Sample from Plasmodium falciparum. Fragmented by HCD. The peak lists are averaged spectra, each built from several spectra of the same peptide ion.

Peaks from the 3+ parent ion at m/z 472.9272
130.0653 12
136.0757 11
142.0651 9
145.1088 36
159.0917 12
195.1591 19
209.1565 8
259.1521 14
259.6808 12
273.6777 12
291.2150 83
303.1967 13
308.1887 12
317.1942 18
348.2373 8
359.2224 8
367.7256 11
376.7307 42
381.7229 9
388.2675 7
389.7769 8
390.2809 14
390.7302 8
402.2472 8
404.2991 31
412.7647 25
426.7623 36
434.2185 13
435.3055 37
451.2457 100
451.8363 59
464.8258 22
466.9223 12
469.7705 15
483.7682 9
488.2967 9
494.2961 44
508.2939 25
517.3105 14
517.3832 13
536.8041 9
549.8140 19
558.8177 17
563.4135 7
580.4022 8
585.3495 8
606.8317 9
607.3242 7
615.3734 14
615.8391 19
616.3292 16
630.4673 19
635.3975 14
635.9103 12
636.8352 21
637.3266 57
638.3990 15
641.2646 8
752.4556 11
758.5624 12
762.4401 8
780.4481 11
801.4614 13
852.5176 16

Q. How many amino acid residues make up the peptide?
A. Peptide length = 7 residues.

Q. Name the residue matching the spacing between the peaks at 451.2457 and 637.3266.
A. The distance between the peaks is 186.0809, which fits the residue mass of tryptophan (W), 186.0793.

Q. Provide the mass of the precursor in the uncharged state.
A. By the relation M = (m/z − 1.00728) × 3, M is 1415.760 Da.

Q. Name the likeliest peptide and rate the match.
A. [iTRAQ4plex]-K[iTRAQ4plex]ESFWC[Carbamidomethyl]K[iTRAQ4plex] (prob. 99%)

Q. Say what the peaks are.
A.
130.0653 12 unassigned
136.0757 11 unassigned
142.0651 9 unassigned
145.1088 36 intact tag
159.0917 12 imm W
195.1591 19 unassigned
209.1565 8 b1++
259.1521 14 unassigned
259.6808 12 unassigned
273.6777 12 b2++
291.2150 83 y1
303.1967 13 unassigned
308.1887 12 b3-H2O++
317.1942 18 b3++
348.2373 8 unassigned
359.2224 8 unassigned
367.7256 11 unassigned
376.7307 42 unassigned
381.7229 9 b4-H2O++
388.2675 7 unassigned
389.7769 8 unassigned
390.2809 14 unassigned
390.7302 8 b4++
402.2472 8 unassigned
404.2991 31 unassigned
412.7647 25 unassigned
426.7623 36 unassigned
434.2185 13 y2-NH3
435.3055 37 unassigned
451.2457 100 y2
451.8363 59 unassigned
464.8258 22 unassigned
466.9223 12 p-H2O+++
469.7705 15 unassigned
483.7682 9 b5++
488.2967 9 unassigned
494.2961 44 unassigned
508.2939 25 unassigned
517.3105 14 unassigned
517.3832 13 unassigned
536.8041 9 unassigned
549.8140 19 unassigned
558.8177 17 unassigned
563.4135 7 unassigned
580.4022 8 unassigned
585.3495 8 unassigned
606.8317 9 unassigned
607.3242 7 unassigned
615.3734 14 b3-H2O
615.8391 19 unassigned
616.3292 16 unassigned
630.4673 19 unassigned
635.3975 14 unassigned
635.9103 12 unassigned
636.8352 21 unassigned
637.3266 57 y3
638.3990 15 unassigned
641.2646 8 unassigned
752.4556 11 a4
758.5624 12 unassigned
762.4401 8 b4-H2O
780.4481 11 b4
801.4614 13 unassigned
852.5176 16 unassigned

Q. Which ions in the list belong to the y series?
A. y1, y2 and y3.